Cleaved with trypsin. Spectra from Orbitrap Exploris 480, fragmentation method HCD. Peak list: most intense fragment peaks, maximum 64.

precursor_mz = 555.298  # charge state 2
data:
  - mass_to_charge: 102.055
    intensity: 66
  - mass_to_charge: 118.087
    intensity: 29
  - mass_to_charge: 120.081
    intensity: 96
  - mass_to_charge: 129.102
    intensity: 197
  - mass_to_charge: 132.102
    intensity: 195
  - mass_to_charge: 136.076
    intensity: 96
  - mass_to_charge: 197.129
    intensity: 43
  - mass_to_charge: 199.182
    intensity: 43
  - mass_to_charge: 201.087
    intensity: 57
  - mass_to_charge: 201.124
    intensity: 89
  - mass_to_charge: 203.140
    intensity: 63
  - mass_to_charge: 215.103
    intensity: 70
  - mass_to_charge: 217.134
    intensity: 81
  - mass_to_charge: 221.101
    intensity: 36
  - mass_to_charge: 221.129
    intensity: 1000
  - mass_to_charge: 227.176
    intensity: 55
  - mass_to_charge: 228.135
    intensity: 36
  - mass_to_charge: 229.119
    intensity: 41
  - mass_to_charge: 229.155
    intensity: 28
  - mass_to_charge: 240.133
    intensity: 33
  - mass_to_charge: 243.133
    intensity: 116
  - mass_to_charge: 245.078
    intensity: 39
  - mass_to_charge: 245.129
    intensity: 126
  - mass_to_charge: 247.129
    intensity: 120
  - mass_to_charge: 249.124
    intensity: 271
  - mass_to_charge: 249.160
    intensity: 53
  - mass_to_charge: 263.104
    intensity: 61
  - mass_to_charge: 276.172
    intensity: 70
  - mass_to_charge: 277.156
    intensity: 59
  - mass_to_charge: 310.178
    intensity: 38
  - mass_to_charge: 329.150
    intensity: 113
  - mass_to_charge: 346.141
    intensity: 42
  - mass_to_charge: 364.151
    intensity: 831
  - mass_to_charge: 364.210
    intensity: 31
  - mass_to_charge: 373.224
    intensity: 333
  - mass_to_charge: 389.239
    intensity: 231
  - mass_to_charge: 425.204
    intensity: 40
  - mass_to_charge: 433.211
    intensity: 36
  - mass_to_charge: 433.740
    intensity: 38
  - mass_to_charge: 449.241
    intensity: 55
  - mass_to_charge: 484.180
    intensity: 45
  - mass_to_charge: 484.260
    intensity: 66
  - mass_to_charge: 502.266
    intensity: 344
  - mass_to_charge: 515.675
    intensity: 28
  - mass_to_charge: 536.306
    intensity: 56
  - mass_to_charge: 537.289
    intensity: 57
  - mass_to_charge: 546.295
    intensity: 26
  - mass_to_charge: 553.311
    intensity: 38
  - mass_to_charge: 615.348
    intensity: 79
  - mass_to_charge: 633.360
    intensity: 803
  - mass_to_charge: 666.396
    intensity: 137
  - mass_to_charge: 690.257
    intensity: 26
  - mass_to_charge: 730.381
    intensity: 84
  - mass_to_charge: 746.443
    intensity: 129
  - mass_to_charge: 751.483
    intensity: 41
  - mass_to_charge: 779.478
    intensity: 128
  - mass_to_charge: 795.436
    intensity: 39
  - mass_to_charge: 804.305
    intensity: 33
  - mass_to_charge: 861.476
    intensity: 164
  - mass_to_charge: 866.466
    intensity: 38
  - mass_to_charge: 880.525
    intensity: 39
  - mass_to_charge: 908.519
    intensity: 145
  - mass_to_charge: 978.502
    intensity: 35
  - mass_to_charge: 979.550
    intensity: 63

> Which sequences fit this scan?
  TFDIPFKEI - 99%

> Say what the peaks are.
immonium E 102.06 | immonium F 120.08 | y1 132.10 | int. DI-CO 201.12 | int. PF-CO 217.13 | a2 221.13 | int. DI 229.12 | y2-H2O 243.13 | int. PF 245.13 | b2 249.12 | int. FD 263.10 | int. FK 276.17 | b3-H2O 346.14 | b3 364.15 | int. PFK 373.22 | y3 389.24 | int. PFKE 502.27 | y4 536.31 | parent-H2O(2+) 546.30 | y5-H2O 615.35 | y5 633.36 | y6 746.44 | y7 861.48 | b8 978.50

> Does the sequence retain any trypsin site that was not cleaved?
1 missed: after K7.